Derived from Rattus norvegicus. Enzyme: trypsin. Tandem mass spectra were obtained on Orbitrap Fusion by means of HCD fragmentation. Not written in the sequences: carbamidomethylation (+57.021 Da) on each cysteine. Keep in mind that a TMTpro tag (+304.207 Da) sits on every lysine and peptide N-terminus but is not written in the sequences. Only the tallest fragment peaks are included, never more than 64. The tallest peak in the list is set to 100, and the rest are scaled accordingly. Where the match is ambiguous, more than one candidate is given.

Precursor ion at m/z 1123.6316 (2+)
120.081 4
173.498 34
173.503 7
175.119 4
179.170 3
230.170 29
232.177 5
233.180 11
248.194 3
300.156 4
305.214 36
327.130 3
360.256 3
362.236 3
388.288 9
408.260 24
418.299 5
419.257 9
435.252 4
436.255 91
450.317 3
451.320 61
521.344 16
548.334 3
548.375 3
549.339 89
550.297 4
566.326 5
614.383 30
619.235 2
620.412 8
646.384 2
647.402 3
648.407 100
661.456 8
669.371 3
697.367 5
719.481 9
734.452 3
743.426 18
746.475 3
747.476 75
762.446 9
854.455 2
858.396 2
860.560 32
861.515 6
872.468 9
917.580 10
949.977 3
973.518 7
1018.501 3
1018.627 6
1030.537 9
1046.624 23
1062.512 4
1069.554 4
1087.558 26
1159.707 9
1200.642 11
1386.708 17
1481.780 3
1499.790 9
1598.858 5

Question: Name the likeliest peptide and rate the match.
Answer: {"MIVVLGEIGGTEEYK": 0.99}

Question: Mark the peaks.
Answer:
451.320	y1
614.383	y2
743.426	y3
872.468	y4
973.518	y5
1030.537	y6
1087.558	y7
1200.642	y8
1386.708	y10
1499.790	y11
1598.858	y12
436.255	b1
549.339	b2
648.407	b3
747.476	b4
860.560	b5
917.580	b6
1046.624	b7
1159.707	b8
854.455	y4-H2O
1069.554	y7-H2O
1481.780	y11-H2O
408.260	a1
521.344	a2
620.412	a3
719.481	a4
1018.627	a7
300.156	LGE internal
305.214	tag ion

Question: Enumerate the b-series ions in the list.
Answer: b1, b2, b3, b4, b5, b6, b7 and b8.

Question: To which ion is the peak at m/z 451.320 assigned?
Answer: What appears at m/z 451.320 is y1, namely the last residue (K), charge 1+.